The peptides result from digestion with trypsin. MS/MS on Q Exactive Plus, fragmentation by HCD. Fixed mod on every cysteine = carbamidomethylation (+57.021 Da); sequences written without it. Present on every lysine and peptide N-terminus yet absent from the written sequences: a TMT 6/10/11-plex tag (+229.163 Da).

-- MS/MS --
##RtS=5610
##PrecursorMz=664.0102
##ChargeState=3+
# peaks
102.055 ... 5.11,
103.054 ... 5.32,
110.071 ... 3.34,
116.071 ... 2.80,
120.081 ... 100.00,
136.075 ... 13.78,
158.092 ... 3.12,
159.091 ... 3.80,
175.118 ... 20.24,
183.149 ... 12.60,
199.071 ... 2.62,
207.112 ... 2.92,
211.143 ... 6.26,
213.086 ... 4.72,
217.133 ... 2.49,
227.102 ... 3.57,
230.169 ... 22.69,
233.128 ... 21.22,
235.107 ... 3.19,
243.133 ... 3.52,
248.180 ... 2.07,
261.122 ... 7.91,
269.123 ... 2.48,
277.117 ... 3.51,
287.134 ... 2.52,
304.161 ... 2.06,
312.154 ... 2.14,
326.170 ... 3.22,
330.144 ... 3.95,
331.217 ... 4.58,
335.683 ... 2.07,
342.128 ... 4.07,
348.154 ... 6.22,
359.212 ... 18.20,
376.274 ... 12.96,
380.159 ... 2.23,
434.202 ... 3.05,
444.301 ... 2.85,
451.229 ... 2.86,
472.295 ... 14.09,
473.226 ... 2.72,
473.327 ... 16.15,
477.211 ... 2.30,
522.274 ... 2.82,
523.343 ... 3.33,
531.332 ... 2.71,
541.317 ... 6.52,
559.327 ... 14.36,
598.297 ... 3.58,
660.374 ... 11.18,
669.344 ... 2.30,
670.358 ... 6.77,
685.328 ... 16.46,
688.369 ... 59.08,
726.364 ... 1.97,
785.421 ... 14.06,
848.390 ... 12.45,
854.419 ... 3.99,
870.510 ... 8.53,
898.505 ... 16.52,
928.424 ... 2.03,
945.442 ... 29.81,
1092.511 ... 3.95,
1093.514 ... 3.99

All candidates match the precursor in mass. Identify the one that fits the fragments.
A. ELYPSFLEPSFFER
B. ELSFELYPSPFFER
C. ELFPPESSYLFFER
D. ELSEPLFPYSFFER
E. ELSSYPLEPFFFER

Which one? D, ELSEPLFPYSFFER. Matches (b and y ions) = 7 for A, 7 for B, 6 for C, 15 for D and 7 for E.

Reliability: confident, 99%
What each peak is: immonium F (120.081), b4 (688.369), y7 (945.442), whole tag (230.169), internal PY-CO (233.128), y1 (175.118), b1 (359.212), b6 (898.505), y5 (685.328), b3 (559.327), b2 (472.295), b5 (785.421), immonium Y (136.075), internal PL-CO (183.149), y6 (848.390), a4 (660.374), a6 (870.510), internal PY (261.122), b4-H2O (670.358), b3-H2O (541.317), internal PL (211.143), internal PYS (348.154), immonium E (102.055), a1 (331.217), y8 13C (1093.514), internal PYS-H2O (330.144), y8 (1092.511), y4 (598.297), internal EP (227.102), internal FE (277.117), internal SF (235.107), y1-NH3 (158.092), y3-NH3 (434.202), internal SF-CO (207.112), y3 (451.229), a2 (444.301), y7^2 (473.226), a3 (531.332), y2-NH3 (287.134), y2 (304.161), y7-NH3 (928.424)